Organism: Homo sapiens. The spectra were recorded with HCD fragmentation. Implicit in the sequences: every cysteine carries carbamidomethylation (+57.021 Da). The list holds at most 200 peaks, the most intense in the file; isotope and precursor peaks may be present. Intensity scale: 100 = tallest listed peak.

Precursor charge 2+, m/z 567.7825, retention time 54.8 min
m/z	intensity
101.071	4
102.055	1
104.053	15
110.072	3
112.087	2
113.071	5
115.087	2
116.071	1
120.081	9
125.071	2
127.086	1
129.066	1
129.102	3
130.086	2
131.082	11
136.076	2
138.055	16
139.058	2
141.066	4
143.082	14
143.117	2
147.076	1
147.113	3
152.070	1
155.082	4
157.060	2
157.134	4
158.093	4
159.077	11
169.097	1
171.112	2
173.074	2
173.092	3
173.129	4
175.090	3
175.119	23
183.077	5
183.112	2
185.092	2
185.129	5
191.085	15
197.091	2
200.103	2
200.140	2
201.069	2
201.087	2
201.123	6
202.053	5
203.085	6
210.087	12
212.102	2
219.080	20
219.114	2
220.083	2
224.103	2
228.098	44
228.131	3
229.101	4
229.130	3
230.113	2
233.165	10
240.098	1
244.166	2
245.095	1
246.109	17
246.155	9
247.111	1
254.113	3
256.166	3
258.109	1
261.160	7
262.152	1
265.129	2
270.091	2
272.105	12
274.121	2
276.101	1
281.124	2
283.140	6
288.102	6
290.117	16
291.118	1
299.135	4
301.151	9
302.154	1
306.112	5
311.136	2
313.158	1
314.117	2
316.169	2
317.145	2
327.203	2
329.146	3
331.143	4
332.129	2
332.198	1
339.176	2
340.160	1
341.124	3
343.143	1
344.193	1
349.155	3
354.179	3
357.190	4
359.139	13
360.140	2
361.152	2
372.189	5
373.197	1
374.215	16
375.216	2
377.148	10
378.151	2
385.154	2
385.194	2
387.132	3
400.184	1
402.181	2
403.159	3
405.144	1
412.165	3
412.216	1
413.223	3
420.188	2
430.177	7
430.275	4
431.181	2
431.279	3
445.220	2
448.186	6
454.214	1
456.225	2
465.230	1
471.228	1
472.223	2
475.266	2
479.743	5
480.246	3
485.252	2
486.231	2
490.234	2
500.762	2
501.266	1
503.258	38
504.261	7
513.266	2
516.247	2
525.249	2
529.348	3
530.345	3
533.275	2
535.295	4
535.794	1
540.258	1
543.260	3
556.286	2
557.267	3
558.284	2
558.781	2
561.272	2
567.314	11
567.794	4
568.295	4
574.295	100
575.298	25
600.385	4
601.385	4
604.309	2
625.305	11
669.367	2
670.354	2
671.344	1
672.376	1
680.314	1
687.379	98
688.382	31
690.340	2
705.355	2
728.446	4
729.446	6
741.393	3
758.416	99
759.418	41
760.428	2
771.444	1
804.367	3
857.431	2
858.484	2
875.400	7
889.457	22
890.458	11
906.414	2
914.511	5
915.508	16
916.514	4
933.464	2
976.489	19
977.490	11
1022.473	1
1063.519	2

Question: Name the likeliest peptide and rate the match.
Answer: ASSMALAEQAR (confidence 0.99)

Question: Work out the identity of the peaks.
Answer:
* 101.071 = Q immonium
* 102.055 = E immonium
* 104.053 = M immonium
* 112.087 = R-NH3 immonium
* 131.082 = a2
* 141.066 = b2-H2O
* 157.134 = int. AL-CO
* 158.093 = y1-NH3
* 159.077 = b2
* 173.092 = int. AE-CO
* 175.090 = int. MA-CO
* 175.119 = y1
* 183.077 = int. AE-H2O
* 185.129 = int. AL
* 200.103 = int. QA
* 201.087 = int. AE
* 203.085 = int. MA
* 228.098 = b3-H2O
* 229.101 = b3-H2O 13C
* 229.130 = y2-NH3
* 230.113 = int. EQ-CO
* 240.098 = int. EQ-H2O
* 246.109 = b3
* 246.155 = y2
* 247.111 = b3 13C
* 256.166 = int. ALA
* 258.109 = int. EQ
* 272.105 = int. SMA-H2O
* 288.102 = int. SSM-H2O
* 290.117 = int. SMA
* 291.118 = int. SMA 13C
* 306.112 = int. SSM
* 311.136 = int. AEQ-H2O
* 316.169 = int. MAL
* 329.146 = int. AEQ
* 344.193 = y6²⁺
* 349.155 = a4
* 357.190 = y3-NH3
* 359.139 = b4-H2O
* 360.140 = b4-H2O 13C
* 374.215 = y3
* 375.216 = y3 13C
* 377.148 = b4
* 378.151 = b4 13C
* 400.184 = int. AEQA
* 420.188 = a5
* 430.177 = b5-H2O
* 431.181 = b5-H2O 13C
* 448.186 = b5
* 479.743 = y9-H2O²⁺
* 480.246 = y9-H2O²⁺ 13C
* 485.252 = y4-H2O
* 486.231 = y4-NH3
* 503.258 = y4
* 504.261 = y4 13C
* 533.275 = a6
* 543.260 = b6-H2O
* 556.286 = y5-H2O
* 557.267 = y5-NH3
* 558.781 = parent-H2O²⁺
* 561.272 = b6
* 574.295 = y5
* 575.298 = y5 13C
* 669.367 = y6-H2O
* 670.354 = y6-NH3
* 687.379 = y6
* 688.382 = y6 13C
* 741.393 = y7-NH3
* 758.416 = y7
* 759.418 = y7 13C
* 760.428 = y7 13C2
* 889.457 = y8
* 890.458 = y8 13C
* 976.489 = y9
* 977.490 = y9 13C
* 1063.519 = y10
Probably mixed in: AM[Oxidation]GEQAVALAR, charge 2, m/z 566.79; its peaks: b2 219.080, b3 276.101, b4 405.144, y4 430.275, y5 529.348, y6 600.385, y7 728.446, y9 914.511